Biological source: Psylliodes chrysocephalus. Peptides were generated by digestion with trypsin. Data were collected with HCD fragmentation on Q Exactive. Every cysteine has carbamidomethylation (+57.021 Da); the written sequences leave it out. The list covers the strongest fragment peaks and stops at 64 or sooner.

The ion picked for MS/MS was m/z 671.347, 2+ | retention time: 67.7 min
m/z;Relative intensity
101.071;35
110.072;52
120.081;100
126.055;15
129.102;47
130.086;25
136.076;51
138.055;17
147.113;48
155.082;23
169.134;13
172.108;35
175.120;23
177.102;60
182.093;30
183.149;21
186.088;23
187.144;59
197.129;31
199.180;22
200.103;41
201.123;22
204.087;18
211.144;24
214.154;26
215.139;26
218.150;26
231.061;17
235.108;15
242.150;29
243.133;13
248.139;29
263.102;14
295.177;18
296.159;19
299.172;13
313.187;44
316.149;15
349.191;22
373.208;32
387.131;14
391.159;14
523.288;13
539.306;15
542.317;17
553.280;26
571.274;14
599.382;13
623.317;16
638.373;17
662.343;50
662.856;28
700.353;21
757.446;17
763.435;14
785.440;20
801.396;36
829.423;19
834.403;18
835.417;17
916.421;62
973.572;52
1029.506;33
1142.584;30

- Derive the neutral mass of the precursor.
  Applying (m/z − 1.00728) × 2 yields 1340.679 Da.

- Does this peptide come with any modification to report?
  No.

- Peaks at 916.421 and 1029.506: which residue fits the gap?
  The gap equals 113.085 and corresponds to leucine or isoleucine (L/I), which has a residue mass of 113.084.

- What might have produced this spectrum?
  QALLDTFGFMAK (99%)

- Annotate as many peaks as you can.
  y1 +K (147.11) | y2 +A (218.15) | y3 +M (349.19) | y5 +GF (553.28) | y6 +F (700.35) | y7 +T (801.40) | y8 +D (916.42) | y9 +L (1029.51) | y10 +L (1142.58) | b2 +QA (200.10) | b3 +L (313.19) | y1-18 (129.10) | y1-17 (130.09) | y2-17 (201.12) | b2-18 (182.09) | b3-18 (295.18) | b3-17 (296.16) | b5-18 (523.29) | a1 (101.07) | a2 (172.11) | p-18^2 (662.34) | imm. F (120.08)

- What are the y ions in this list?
  y1, y2, y3, y5, y6, y7, y8, y9 and y10.

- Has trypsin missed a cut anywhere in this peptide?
  No missed cleavages.

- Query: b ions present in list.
  b2 and b3.